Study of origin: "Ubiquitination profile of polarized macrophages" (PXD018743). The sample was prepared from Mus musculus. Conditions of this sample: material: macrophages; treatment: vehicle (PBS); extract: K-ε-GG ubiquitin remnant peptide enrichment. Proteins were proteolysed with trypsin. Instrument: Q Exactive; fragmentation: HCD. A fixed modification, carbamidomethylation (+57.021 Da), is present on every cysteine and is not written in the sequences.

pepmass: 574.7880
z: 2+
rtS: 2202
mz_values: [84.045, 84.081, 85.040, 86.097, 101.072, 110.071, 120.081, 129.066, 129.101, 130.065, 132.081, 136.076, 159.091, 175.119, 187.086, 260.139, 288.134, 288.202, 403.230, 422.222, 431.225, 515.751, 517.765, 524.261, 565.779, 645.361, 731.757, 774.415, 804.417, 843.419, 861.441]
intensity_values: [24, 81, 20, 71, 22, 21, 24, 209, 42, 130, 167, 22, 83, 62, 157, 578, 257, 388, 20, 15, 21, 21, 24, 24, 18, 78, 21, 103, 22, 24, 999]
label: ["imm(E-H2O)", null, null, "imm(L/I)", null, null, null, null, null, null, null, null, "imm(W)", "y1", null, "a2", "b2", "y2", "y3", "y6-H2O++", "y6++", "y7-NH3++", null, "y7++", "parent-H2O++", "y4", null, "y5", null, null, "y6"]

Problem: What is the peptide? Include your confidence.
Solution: TWSEK(gg)DLR (confidence 99%)

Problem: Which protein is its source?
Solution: CUGBP Elav-like family member 1 (Celf1, P28659), residues 26 to 33.